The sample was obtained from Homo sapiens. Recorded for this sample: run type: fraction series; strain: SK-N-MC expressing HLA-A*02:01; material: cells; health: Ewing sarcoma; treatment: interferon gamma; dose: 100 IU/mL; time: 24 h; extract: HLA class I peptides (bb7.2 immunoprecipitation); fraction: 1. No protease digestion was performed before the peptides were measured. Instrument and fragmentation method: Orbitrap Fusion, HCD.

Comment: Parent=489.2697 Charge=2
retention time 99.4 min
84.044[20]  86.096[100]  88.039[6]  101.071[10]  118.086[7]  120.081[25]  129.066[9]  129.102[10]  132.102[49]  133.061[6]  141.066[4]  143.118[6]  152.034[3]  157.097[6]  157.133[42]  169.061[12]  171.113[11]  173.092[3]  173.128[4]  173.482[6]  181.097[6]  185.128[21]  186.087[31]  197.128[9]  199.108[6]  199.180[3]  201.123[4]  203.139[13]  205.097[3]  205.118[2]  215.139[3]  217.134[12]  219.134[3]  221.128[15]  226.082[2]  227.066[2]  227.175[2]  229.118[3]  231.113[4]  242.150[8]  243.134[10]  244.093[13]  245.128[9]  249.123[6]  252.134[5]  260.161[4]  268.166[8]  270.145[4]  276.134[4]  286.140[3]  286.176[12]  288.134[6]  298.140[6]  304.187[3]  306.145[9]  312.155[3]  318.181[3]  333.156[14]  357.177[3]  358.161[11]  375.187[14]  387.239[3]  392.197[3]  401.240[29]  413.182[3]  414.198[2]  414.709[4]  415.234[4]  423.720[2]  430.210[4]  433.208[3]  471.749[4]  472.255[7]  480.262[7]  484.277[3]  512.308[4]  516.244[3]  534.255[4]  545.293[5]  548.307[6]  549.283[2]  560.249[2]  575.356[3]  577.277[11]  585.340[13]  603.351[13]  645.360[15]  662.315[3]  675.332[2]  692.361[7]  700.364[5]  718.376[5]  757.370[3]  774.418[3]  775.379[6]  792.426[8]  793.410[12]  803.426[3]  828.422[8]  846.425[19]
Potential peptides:
- ALTFGLDQI 60%
- ALTFGLDQL 40%
Measured neutral mass: 976.525 Da
Interpreted peaks, taking the likeliest candidate:
132.102  y1
260.161  y2
375.187  y3
545.293  y5
692.361  y6
793.410  y7
185.128  b2
286.176  b3
603.351  b6
718.376  b7
242.150  y2-H2O
243.134  y2-NH3
357.177  y3-H2O
358.161  y3-NH3
675.332  y6-NH3
268.166  b3-H2O
415.234  b4-H2O
472.255  b5-H2O
585.340  b6-H2O
700.364  b7-H2O
828.422  b8-H2O
157.133  a2
575.356  a6
480.262  prec-H2O²⁺
143.118  int(GL-CO)
171.113  int(GL)
197.128  int(LT-H2O)
201.123  int(LD-CO)
205.097  int(FG)
215.139  int(LT)
221.128  int(TF-CO)
229.118  int(LD)
231.113  int(TF-H2O)
244.093  int(DQ)
249.123  int(TF)
286.140  int(GLD)
288.134  int(TFG-H2O)
306.145  int(TFG)
318.181  int(FGL)
414.198  int(GLDQ)
433.208  int(FGLD)
84.044  immonium Q-NH3
86.096  immonium L/I
88.039  immonium D
101.071  immonium Q
120.081  immonium F
Probable second peptide in the scan: GQFPFPTAL (2+), giving b2 186.087, y2 203.139, y3 304.187, b3 333.156, y4 401.240, b4 430.210, y5 548.307, b5 577.277, y6 645.360, b7 775.379, y7 792.426